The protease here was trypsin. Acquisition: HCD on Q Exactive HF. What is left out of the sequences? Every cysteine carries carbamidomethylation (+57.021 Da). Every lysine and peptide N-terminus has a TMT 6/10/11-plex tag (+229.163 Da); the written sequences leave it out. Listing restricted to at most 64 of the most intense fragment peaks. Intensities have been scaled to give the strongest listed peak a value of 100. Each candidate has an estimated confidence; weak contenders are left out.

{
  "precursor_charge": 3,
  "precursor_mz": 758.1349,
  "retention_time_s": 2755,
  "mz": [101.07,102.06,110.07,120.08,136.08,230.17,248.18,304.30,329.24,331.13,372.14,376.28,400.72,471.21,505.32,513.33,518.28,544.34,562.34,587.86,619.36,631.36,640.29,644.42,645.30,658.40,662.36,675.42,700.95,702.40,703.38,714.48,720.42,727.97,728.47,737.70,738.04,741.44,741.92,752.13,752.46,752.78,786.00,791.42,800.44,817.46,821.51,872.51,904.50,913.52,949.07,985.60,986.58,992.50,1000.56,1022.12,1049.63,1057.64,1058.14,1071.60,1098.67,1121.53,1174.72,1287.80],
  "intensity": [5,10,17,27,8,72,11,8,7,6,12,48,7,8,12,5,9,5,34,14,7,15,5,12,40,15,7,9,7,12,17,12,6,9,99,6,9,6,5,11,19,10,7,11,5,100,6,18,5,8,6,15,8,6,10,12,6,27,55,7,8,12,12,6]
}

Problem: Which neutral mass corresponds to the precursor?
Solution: 2271.383 Da, from (m/z − 1.00728) × 3.

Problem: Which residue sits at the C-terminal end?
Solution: K, lysine.

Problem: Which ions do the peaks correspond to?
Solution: y1 (376.28), y2 (505.32), y3 (619.36), y5 (817.46), y6 (1174.72), y6^2 (587.86), y7 (1287.80), y8^2 (700.95), y10^2 (786.00), b4 (518.28), b5 (631.36), b6 (702.40), b8 (872.51), b9 (985.60), b10 (1098.67), b11^2 (728.47), b15^2 (949.07), y4-17 (703.38), y5-17 (800.44), y5-17^2 (400.72), precursor-18^3 (752.13), precursor-17^3 (752.46), imm. E (102.06), intact tag (230.17)

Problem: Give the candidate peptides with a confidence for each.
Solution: GGSSIAGLLLKPTNEK [very strong, 99%]

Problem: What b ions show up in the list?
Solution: b4, b5, b6, b8, b9, b10, b11 and b15.

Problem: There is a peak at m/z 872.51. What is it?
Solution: m/z 872.51, ion b8, the first 8 residues (GGSSIAGL), charge 1+.

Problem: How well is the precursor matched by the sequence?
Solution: Against the calculated m/z of 758.1330, the error is +2.6 ppm.